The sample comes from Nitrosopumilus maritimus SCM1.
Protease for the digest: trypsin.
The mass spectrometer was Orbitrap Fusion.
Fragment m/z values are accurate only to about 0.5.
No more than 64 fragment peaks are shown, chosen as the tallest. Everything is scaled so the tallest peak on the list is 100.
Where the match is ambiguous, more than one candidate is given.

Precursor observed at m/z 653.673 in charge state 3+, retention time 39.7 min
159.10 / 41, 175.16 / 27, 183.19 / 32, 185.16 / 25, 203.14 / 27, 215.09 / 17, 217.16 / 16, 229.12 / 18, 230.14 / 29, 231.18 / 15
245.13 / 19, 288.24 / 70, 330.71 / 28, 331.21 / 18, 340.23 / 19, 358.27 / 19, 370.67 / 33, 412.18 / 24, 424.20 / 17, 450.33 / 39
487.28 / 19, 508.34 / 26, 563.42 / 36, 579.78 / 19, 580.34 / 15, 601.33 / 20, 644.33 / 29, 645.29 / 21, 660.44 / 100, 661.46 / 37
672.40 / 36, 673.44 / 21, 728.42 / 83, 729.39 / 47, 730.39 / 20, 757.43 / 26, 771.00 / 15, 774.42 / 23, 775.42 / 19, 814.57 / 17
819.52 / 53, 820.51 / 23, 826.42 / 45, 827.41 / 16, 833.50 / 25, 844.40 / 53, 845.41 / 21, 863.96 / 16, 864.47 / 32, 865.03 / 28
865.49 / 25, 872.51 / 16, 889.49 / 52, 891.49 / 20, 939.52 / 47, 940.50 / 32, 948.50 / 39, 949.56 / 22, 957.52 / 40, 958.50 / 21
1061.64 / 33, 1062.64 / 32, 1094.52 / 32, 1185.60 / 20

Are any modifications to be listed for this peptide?
The answer is no.

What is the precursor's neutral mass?
1957.997 Da, calculated as (m/z − 1.00728) × 3.

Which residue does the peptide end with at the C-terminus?
Arginine [R].

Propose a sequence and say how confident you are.
#1 VYDHELSIIDNPIFQR (confidence 99%)

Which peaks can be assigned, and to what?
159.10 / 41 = none, 175.16 / 27 = y1, 183.19 / 32 = none, 185.16 / 25 = none, 203.14 / 27 = none, 215.09 / 17 = none, 217.16 / 16 = none, 229.12 / 18 = none, 230.14 / 29 = none, 231.18 / 15 = none
245.13 / 19 = b2-18, 288.24 / 70 = none, 330.71 / 28 = y5^2+, 331.21 / 18 = none, 340.23 / 19 = none, 358.27 / 19 = none, 370.67 / 33 = none, 412.18 / 24 = none, 424.20 / 17 = none, 450.33 / 39 = y3
487.28 / 19 = a4, 508.34 / 26 = none, 563.42 / 36 = y4, 579.78 / 19 = none, 580.34 / 15 = none, 601.33 / 20 = none, 644.33 / 29 = b5, 645.29 / 21 = none, 660.44 / 100 = y5, 661.46 / 37 = y5 13C
672.40 / 36 = none, 673.44 / 21 = none, 728.42 / 83 = none, 729.39 / 47 = none, 730.39 / 20 = none, 757.43 / 26 = b6, 771.00 / 15 = none, 774.42 / 23 = y6, 775.42 / 19 = none, 814.57 / 17 = none
819.52 / 53 = none, 820.51 / 23 = none, 826.42 / 45 = b7-18, 827.41 / 16 = b7-18 13C, 833.50 / 25 = none, 844.40 / 53 = b7, 845.41 / 21 = b7 13C, 863.96 / 16 = none, 864.47 / 32 = none, 865.03 / 28 = none
865.49 / 25 = none, 872.51 / 16 = y7-17, 889.49 / 52 = y7, 891.49 / 20 = none, 939.52 / 47 = b8-18, 940.50 / 32 = b8-18 13C, 948.50 / 39 = none, 949.56 / 22 = none, 957.52 / 40 = b8, 958.50 / 21 = b8 13C
1061.64 / 33 = none, 1062.64 / 32 = none, 1094.52 / 32 = none, 1185.60 / 20 = b10

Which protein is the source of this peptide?
Metal dependent phosphohydrolase (Nmar_1706, A9A2S5), residues 18 to 33.

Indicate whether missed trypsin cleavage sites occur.
No, none.

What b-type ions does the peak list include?
b5, b6, b7, b8 and b10.

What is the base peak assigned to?
Assignment for m/z 660.44: y5, i.e. the last 5 residues (PIFQR), charge 1+.